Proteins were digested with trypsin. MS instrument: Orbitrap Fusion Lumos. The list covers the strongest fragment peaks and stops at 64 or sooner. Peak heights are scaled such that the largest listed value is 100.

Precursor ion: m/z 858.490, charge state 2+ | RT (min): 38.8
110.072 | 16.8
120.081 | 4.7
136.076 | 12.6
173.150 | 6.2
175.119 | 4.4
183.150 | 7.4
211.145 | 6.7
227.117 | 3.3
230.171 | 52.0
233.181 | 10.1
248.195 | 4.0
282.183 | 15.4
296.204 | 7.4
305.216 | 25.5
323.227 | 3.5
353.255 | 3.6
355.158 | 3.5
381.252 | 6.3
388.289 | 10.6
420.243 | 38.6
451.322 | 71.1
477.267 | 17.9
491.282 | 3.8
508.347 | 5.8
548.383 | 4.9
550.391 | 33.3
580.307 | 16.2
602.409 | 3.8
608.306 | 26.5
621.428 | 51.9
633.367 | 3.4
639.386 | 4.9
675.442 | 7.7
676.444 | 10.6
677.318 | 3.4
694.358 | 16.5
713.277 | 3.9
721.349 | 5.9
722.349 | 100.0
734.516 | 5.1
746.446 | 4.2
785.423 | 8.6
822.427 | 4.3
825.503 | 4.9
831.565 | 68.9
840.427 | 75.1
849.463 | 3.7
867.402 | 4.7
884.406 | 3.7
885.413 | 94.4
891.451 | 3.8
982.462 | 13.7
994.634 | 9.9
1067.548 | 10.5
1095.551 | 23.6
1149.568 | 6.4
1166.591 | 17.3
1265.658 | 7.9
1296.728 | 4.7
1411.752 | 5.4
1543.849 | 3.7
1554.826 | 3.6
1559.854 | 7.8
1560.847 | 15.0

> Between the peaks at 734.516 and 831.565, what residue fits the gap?
The difference is 97.049, which corresponds to proline (P), residue mass 97.053.

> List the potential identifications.
1. (tmtpro)-DGMNYPIAVK(tmtpro): near certain, 99%

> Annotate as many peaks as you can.
451.32 (y1), 550.39 (y2), 621.43 (y3), 734.52 (y4), 831.57 (y5), 994.63 (y6), 1296.73 (y9), 420.24 (b1), 477.27 (b2), 608.31 (b3), 722.35 (b4), 885.41 (b5), 982.46 (b6), 1095.55 (b7), 1166.59 (b8), 1265.66 (b9), 867.40 (b5-H2O), 1149.57 (b8-NH3), 580.31 (a3), 694.36 (a4), 183.15 (PI-CO internal), 211.15 (PI internal), 282.18 (PIA internal), 381.25 (PIAV internal), 136.08 (imm Y), 305.22 (intact tag)

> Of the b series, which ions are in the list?
b1, b2, b3, b4, b5, b6, b7, b8 and b9.

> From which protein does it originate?
L-2-hydroxyglutarate dehydrogenase, mitochondrial (L2hgdh, Q91YP0), residues 235 to 244.